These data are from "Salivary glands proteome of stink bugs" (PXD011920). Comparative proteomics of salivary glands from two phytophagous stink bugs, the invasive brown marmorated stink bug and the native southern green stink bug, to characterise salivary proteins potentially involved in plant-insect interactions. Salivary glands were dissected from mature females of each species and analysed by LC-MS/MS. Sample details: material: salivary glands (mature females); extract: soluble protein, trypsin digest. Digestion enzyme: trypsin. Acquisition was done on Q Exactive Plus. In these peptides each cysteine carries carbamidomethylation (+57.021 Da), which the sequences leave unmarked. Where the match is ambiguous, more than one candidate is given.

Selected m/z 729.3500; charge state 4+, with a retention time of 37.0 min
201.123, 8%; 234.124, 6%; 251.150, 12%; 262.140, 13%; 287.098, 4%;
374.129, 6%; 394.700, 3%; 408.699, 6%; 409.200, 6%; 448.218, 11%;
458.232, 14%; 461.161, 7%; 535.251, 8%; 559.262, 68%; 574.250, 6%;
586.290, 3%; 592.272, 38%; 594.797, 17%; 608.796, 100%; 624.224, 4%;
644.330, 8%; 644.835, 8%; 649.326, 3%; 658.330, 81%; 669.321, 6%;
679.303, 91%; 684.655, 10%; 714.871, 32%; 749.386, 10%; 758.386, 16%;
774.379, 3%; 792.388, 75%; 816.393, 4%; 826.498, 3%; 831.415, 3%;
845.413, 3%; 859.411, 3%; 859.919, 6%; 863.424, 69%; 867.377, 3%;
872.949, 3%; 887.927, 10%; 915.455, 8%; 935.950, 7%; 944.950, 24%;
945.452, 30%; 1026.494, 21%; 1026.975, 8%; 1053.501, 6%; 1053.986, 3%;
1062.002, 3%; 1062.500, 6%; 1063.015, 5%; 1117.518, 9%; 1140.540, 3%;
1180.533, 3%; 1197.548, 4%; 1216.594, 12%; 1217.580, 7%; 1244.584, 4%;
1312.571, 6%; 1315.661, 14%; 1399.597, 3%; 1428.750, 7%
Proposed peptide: LHGHSHFVSDVVLSSDGNYALSGSWDK [very high]
Mods: none
Chemical formula: C129H188N36O42
Monoisotopic mass: 2913.3682 Da
Share of listed intensity explained: 89%
Cleavages seen: 20 of 26
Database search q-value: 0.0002
Observed mass: 2913.371 Da
Ion assignments:
mz,ion
262.14,y2
448.22,y3
535.25,y4
592.27,y5
679.30,y6
792.39,y7
863.42,y8
1026.49,y9
1140.54,y10
1197.55,y11
1312.57,y12
1399.60,y13
251.15,b2
669.32,b6
816.39,b7
408.70,b7^2
915.46,b8
458.23,b8^2
1117.52,b10
559.26,b10^2
1216.59,b11
608.80,b11^2
1315.66,b12
658.33,b12^2
1428.75,b13
714.87,b13^2
758.39,b14^2
859.41,b16^2
887.93,b17^2
944.95,b18^2
684.66,b19^3
1062.00,b20^2
774.38,y7-18
845.41,y8-18
1180.53,y11-17
649.33,b12-18^2
749.39,b14-18^2
935.95,b18-18^2
201.12,int LS
287.10,int DGN
374.13,int SDGN
409.20,b7^2 M+1
859.92,b16^2 M+1
945.45,b18^2 M+1
1062.50,b20^2 M+1